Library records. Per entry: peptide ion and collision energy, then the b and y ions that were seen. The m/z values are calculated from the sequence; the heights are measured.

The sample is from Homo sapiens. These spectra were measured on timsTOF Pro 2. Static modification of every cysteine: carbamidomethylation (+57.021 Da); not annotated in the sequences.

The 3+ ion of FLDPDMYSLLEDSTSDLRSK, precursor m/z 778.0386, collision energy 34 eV
```text
376.19 87 "b(3)"
503.33 89 "y(4)"
893.47 32 "y(8)"
978.96 100 "y(17)^2"
1008.50 32 "y(9)"
1036.48 77 "y(18)^2"
1137.54 8 "y(10)"
```

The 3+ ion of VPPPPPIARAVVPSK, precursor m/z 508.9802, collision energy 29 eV
```text
234.14 30 "y(2)"
331.20 30 "y(3)"
430.27 30 "y(4)"
519.33 58 "y(10)^2"
529.33 37 "y(5)"
548.34 47 "b(11)^2"
567.85 100 "y(11)^2"
600.37 30 "y(6)"
616.38 99 "y(12)^2"
664.91 99 "y(13)^2"
713.43 23 "y(14)^2"
827.51 16 "y(8)"
940.59 27 "y(9)"
1037.65 4 "y(10)"
1095.67 18 "b(11)"
1134.70 48 "y(11)"
1231.75 31 "y(12)"
```

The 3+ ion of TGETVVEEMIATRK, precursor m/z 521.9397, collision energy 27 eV
```text
288.12 59 "b(3)"
294.70 55 "y(5)^2"
360.22 46 "y(6)^2"
389.17 48 "b(4)"
404.26 46 "y(3)"
424.74 41 "y(7)^2"
475.30 57 "y(4)"
488.24 65 "b(5)"
538.79 41 "y(9)^2"
587.30 33 "b(6)"
588.33 69 "y(10)^2"
588.38 37 "y(5)"
638.85 68 "y(11)^2"
703.37 79 "y(12)^2"
716.35 24 "b(7)"
719.42 60 "y(6)"
731.88 48 "y(13)^2"
845.39 29 "b(8)"
848.47 100 "y(7)"
976.43 33 "b(9)"
977.51 29 "y(8)"
1076.58 57 "y(9)"
1175.65 4 "y(10)"
```

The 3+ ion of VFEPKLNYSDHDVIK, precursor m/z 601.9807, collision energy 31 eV
```text
306.18 22 "y(5)^2"
376.19 50 "b(3)"
474.29 33 "y(4)"
597.30 51 "b(10)^2"
601.33 56 "b(5)"
602.30 43 "y(10)^2"
611.35 44 "y(5)"
666.35 35 "y(11)^2"
714.88 90 "y(12)^2"
772.87 66 "b(13)^2"
779.40 56 "y(13)^2"
813.41 21 "y(7)"
828.46 28 "b(7)"
829.41 34 "b(14)^2"
852.93 100 "y(14)^2"
976.47 13 "y(8)"
991.52 57 "b(8)"
1090.52 40 "y(9)"
1203.60 33 "y(10)"
```

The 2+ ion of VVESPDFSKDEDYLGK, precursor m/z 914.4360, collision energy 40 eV
```text
415.22 98 "b(4)"
480.28 68 "y(4)"
724.35 100 "y(6)"
774.37 35 "b(7)"
839.38 73 "y(7)"
967.47 52 "y(8)"
1054.51 32 "y(9)"
1233.56 53 "b(11)"
1348.59 57 "b(12)"
1413.65 44 "y(12)"
```

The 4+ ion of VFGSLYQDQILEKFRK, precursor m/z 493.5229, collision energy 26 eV
```text
391.20 16 "b(4)"
450.28 16 "y(3)"
504.28 25 "b(5)"
578.38 38 "y(4)"
588.84 74 "y(9)^2"
652.87 100 "y(10)^2"
667.34 18 "b(6)"
707.42 24 "y(5)"
734.40 50 "y(11)^2"
820.50 73 "y(6)"
862.97 22 "y(14)^2"
933.59 41 "y(7)"
1061.65 53 "y(8)"
1176.67 21 "y(9)"
```

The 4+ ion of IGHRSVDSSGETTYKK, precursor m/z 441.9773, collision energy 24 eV
```text
438.27 71 "y(3)"
498.75 73 "b(10)^2"
539.32 62 "y(4)"
613.79 100 "b(12)^2"
640.37 49 "y(5)"
769.41 31 "y(6)"
826.43 30 "y(7)"
913.46 50 "y(8)"
939.46 6 "b(9)"
1000.49 55 "y(9)"
```